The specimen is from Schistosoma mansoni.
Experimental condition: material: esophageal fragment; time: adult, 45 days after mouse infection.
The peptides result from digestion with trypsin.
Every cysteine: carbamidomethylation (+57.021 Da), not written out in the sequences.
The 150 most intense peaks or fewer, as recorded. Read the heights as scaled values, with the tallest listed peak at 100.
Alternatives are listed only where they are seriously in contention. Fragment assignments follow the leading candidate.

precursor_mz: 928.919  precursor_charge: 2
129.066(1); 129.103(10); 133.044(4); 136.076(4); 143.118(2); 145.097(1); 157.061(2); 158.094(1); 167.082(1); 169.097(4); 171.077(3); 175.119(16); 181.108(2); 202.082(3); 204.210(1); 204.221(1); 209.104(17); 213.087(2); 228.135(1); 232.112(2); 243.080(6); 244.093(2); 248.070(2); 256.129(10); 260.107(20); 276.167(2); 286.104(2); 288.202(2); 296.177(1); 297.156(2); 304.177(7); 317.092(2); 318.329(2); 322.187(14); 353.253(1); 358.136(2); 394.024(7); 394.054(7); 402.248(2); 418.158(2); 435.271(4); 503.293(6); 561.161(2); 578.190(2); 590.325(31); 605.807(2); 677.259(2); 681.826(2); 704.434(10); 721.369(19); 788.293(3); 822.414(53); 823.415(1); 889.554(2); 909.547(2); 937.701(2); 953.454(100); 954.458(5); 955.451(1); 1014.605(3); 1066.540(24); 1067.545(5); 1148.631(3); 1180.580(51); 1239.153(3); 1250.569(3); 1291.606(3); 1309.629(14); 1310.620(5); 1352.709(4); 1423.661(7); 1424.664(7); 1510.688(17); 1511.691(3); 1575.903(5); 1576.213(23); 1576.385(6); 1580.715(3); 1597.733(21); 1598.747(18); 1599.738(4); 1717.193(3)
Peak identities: 175.119: y(1); 288.202: y(2); 402.248: y(3); 503.293: y(4); 590.325: y(5); 721.369: y(6); 822.414: y(7); 953.454: y(8); 1066.540: y(9); 1180.580: y(10); 1309.629: y(11); 1423.661: y(12); 1510.688: y(13); 1597.733: y(14); 260.107: b(2); 677.259: b(6); 158.094: y(1)-NH3; 1291.606: y(11)-H2O; 1580.715: y(14)-NH3; 232.112: a(2); 202.082: int. SN; 228.135: int. NL; 244.093: int. NE; 248.070: int. CS; 358.136: int. NEN; 418.158: int. SSNE; 133.044: immonium C(cam); 823.415: y(7) isotope; 954.458: y(8) isotope; 1067.545: y(9) isotope; 1424.664: y(12) isotope; 1511.691: y(13) isotope; 1598.747: y(14) isotope; 1599.738: y(14) 2nd isotope
Top candidate: VCSSNENLMTMSTNIR (99%)
Monoisotopic mass: 1855.8227 Da; Explained intensity: 69%; Backbone bonds with an ion: 14 of 15; Residues whose order the peaks leave open: V1-C2
Probable second peptide in the scan: HAIIAGFGSDGKPLYIAK (2+), giving 209.104: b(2); 322.187: b(3); 435.271: b(4); 704.434: y(6); 889.554: y(8); 1148.631: y(11)